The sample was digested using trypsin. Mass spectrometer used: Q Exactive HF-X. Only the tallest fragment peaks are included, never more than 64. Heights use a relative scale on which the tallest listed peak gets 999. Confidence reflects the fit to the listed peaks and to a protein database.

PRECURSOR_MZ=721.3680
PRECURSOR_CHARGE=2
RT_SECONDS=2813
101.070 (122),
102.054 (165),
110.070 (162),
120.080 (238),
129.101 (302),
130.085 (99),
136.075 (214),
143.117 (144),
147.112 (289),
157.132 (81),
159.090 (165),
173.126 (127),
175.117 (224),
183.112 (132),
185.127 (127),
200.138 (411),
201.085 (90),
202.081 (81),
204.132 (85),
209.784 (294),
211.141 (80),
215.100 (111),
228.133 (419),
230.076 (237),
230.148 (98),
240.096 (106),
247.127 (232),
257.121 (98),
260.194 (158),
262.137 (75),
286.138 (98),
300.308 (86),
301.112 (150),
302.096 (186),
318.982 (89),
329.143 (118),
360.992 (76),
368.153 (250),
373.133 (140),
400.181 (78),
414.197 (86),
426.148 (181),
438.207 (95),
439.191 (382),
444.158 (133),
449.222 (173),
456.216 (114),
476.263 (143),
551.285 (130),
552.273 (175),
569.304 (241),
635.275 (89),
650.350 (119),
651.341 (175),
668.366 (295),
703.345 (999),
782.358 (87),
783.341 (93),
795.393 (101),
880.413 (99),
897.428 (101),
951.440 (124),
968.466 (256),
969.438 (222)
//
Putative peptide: QQQALVNDALNID
Posterior probability: 0.99
Competing matches: n/a
Modifications: none | Formula: C60H100N18O23 | Precursor error: +0.4 ppm | Bond coverage: 7 of 12 | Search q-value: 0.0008 | Precursor neutral mass: 1440.721 Da
Peaks accounted for: 101.070 a(1), 240.096 b(2)-NH3, 247.127 y(2), 257.121 b(2), 301.112 int. NDA, 329.143 int. VND, 368.153 b(3)-NH3, 400.181 int. VNDA, 414.197 int. NDAL, 438.207 b(4)-H2O, 439.191 b(4)-NH3, 456.216 b(4), 551.285 b(5)-H2O, 552.273 b(5)-NH3, 569.304 b(5), 650.350 b(6)-H2O, 651.341 b(6)-NH3, 668.366 b(6), 880.413 b(8)-NH3, 897.428 b(8), 951.440 b(9)-NH3, 968.466 b(9)